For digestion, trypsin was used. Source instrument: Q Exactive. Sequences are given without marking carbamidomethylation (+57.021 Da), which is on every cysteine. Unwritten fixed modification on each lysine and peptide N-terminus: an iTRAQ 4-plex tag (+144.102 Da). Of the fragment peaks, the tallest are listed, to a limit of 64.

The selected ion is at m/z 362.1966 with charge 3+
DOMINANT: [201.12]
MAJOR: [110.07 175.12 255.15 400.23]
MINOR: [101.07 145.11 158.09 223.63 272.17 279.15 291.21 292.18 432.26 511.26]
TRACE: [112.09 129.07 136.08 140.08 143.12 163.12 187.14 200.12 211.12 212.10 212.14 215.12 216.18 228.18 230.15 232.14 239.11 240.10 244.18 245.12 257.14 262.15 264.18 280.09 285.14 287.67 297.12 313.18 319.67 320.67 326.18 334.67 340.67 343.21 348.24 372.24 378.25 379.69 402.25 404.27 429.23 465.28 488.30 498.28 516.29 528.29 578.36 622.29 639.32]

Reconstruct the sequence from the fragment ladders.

Since the precursor at m/z 362.1966 has charge 3+, its neutral mass is 1083.568 Da.

Here is the y series, read from the C-terminus and starting from water plus a proton (19.018):
y1 175.12: +156.10 = R
y2 272.17: +97.05 = P
y3 343.21: +71.04 = A
y4 400.23: +57.02 = G
y5 528.29: +128.06 = Q
Between the last y ion and the whole peptide (MH+): 556.29 = an unassigned stretch

The b ladder begins at 1.007 (a proton) and is read from the N-terminus:
b1 292.18: +291.17 = F with the terminal +144.10
b2 429.23: +137.05 = H

From b 429.23, y 528.29 and the neutral mass: 128.06 = Q

Peptide matched to the spectrum: FHQQGAPR, computed mass 1083.570 Da.

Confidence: 99%
Identified fragments:
imm(H) 110.07
y2-17 255.15
y4 400.23
y1 175.12
intact tag 145.11
y2 272.17
imm(Q) 101.07
y5-17 511.26
b3^2 279.15
y1-17 158.09
b1 292.18
b2^2 215.12
y5 528.29
internal GA 129.07
b2 429.23
y3 343.21
a1 264.18
imm(R-17) 112.09
y6-17 639.32
b4-17^2 334.67
y3-17 326.18